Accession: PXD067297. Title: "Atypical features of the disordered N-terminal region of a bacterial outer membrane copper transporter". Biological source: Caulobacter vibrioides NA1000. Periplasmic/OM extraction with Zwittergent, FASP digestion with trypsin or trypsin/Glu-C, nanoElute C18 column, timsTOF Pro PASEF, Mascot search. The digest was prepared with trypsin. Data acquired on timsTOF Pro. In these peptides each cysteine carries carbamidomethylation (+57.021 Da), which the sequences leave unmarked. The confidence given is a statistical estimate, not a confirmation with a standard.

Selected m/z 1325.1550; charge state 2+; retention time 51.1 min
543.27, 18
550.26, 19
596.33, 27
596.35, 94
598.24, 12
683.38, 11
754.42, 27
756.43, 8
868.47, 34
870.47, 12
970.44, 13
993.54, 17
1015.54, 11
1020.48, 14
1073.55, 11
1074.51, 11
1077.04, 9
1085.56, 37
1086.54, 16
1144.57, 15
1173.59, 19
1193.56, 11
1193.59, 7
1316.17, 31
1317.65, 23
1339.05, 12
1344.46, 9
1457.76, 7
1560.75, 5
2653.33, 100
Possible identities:
- FAFNPSQDLATGNLTGFNASPPVAGR (prob. 90%)
PTMs: none | Error: -1.1 ppm | Share of listed intensity explained: 47% | Backbone bonds with an ion: 9 of 25 | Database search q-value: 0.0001 | Peptide ends: one end was not made by the enzyme
Labelled peaks: 596.35 y6, 1085.56 y22²⁺, 868.47 y9, 1316.17 parent-H2O²⁺, 754.42 y8, 1173.59 y12, 1020.48 b9, 683.38 y7, 1015.54 y10, 1077.04 y22-NH3²⁺, 1457.76 y15, 1560.75 b15-NH3